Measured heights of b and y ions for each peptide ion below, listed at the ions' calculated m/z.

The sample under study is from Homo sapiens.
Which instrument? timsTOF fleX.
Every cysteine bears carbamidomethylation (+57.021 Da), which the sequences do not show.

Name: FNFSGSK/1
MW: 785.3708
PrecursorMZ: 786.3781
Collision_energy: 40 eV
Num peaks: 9
262.12 58 b2
291.17 31 y3
378.20 54 y4
409.19 47 b3
496.22 65 b4
525.27 100 y5
553.24 45 b5
639.31 58 y6
640.27 35 b6

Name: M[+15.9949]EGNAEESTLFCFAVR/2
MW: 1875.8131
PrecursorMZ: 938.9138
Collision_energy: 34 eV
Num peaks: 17
277.09 68 b2
345.22 80 y3
492.29 70 y4
519.19 85 b5
648.23 100 b6
652.32 67 y5
777.27 81 b7
799.39 62 y6
864.30 76 b8
912.48 23 y7
965.35 60 b9
1013.52 51 y8
1078.44 95 b10
1100.56 57 y9
1225.50 11 b11
1229.60 61 y10
1358.64 30 y11

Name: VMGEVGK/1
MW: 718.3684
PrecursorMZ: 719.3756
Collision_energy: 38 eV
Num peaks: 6
204.13 100 y2
303.20 96 y3
417.18 76 b4
489.27 75 y5
516.25 55 b5
620.31 56 y6

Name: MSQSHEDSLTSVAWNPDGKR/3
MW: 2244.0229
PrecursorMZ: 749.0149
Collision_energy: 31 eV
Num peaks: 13
360.24 88 y3
434.17 100 b4
571.23 65 b5
572.32 27 y5
686.36 69 y6
687.30 91 b13^2
872.44 62 y7
902.33 26 b8
943.47 77 y8
949.95 81 y17^2
1013.98 79 y18^2
1230.62 11 y11
1302.56 27 b12

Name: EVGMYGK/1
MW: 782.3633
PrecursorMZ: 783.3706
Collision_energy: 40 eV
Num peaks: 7
367.20 25 y3
417.18 96 b4
498.24 100 y4
555.26 36 y5
580.24 55 b5
637.27 60 b6
654.33 62 y6

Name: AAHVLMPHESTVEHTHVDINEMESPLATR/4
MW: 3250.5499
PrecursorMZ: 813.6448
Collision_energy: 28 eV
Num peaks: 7
517.25 96 y9^2
557.34 24 y5
644.37 65 y6
773.42 89 y7
904.46 75 y8
996.47 100 b18^2
1174.57 87 b11

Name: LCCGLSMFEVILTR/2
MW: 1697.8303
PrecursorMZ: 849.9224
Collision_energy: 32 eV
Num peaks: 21
274.12 32 b2
276.17 61 y2
389.25 100 y3
434.15 43 b3
491.17 28 b4
502.33 38 y4
601.40 47 y5
604.26 56 b5
691.29 42 b6
730.45 32 y6
822.33 33 b7
877.51 55 y7
969.40 38 b8
1008.55 45 y8
1095.59 30 y9
1098.44 40 b9
1197.51 7 b10
1208.67 38 y10
1265.69 62 y11
1310.59 25 b11
1425.72 33 y12

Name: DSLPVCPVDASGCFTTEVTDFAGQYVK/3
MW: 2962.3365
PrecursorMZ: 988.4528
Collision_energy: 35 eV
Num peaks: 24
316.15 35 b3
409.24 46 y3
413.20 67 b4
512.27 63 b5
594.32 87 y5
665.36 41 y6
672.30 68 b6
729.86 53 y13^2
803.39 67 y14^2
812.43 34 y7
927.46 40 y8
983.45 44 b9
1028.50 52 y9
1048.47 79 y19^2
1054.49 67 b10
1127.57 100 y10
1141.52 35 b11
1146.53 54 y21^2
1198.54 48 b12
1226.54 22 y22^2
1256.62 11 y11
1357.66 24 y12
1358.57 37 b13
1605.78 22 y14

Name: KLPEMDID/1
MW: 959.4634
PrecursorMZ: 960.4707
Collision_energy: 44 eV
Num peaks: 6
468.28 10 b4
599.32 42 b5
714.35 79 b6
719.29 100 y6
827.43 69 b7
832.38 79 y7

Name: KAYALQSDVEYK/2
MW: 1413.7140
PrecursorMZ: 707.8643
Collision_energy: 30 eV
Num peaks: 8
310.18 95 y2
439.22 38 y3
538.29 72 y4
547.32 100 b5
653.31 55 y5
740.35 30 y6
877.44 55 b8
981.49 69 y8

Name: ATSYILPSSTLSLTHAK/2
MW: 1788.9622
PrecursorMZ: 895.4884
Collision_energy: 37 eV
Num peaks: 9
423.19 72 b4
536.27 63 b5
649.36 43 b6
656.37 100 y6
1044.57 16 y10
1134.60 44 b11
1141.62 43 y11
1221.64 49 b12
1254.71 39 y12

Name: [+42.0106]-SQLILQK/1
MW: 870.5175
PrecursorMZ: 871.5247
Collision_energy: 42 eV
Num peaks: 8
258.11 90 b2
371.19 66 b3
388.26 100 y3
484.28 65 b4
501.34 82 y4
614.42 81 y5
725.42 30 b6
742.48 30 y6

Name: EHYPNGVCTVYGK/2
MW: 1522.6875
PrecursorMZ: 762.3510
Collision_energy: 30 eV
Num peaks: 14
267.11 55 b2
367.20 36 y3
430.17 100 b3
466.27 52 y4
527.22 44 b4
567.31 32 y5
641.27 59 b5
727.34 28 y6
797.36 15 b7
883.43 27 y8
997.48 36 y9
1094.53 54 y10
1157.50 15 b10
1257.59 17 y11